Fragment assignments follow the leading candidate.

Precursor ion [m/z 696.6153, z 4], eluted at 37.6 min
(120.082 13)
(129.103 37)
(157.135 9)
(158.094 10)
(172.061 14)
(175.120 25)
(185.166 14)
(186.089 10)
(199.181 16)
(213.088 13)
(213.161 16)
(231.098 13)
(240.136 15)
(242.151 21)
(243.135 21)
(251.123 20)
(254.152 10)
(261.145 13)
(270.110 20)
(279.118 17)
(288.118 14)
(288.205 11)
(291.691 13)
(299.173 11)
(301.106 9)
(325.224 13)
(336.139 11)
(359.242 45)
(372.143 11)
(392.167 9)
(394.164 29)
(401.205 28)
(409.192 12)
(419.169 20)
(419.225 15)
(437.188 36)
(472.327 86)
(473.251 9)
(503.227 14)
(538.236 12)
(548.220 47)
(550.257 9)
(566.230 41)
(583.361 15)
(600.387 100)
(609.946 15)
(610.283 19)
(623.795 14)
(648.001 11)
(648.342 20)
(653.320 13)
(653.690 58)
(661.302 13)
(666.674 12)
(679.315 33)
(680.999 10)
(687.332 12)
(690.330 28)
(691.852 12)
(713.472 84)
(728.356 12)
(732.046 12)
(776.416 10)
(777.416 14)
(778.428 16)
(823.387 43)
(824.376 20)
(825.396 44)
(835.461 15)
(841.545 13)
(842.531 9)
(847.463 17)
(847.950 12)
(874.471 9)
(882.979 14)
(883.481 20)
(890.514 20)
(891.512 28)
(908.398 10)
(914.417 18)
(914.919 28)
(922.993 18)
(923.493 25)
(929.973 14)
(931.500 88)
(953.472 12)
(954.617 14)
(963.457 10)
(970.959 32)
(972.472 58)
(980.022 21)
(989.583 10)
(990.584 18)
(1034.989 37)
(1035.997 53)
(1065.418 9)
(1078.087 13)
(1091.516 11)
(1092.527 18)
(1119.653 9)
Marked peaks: {"y1 +R": 175.12, "y2 +L": 288.21, "y3 +A": 359.24, "y4 +L": 472.33, "y5 +Q": 600.39, "y6 +L": 713.47, "y8 +LQ": 954.62, "y14++": 847.46, "y15++ +A": 882.98, "y16++ +P": 931.50, "y17++ +P": 980.02, "y17+++": 653.69, "y19++ +PV": 1078.09, "b1 +[Acetyl]-E": 172.06, "b2 +E": 301.11, "b3 +A": 372.14, "b7": 825.40, "b18++": 1036.00, "b19++ +L": 1092.53, "y1-NH3": 158.09, "y5-NH3": 583.36, "y15-NH3++": 874.47, "y16-NH3++": 922.99, "b17-NH3++": 963.46, "int(KPV)": 325.22, "int(HRDE)": 538.24, "y15++ isotope": 883.48, "y16-NH3++ isotope": 923.49}
Putative peptide: [Acetyl]-EEAEKPVPPASHRDEDLQLQLALR, probability 99%
Modifications: acetylation on the N-terminus | Theoretical neutral mass: 2782.4250 Da | Share of listed intensity explained: 40% | From protein: Epsin-3 (EPN3, Q9H201) | Position in protein: 223-246 | Protein's organism: Homo sapiens

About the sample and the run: Sampled organism(s): Homo sapiens. The digesting enzyme was trypsin. Spectra were acquired by HCD fragmentation.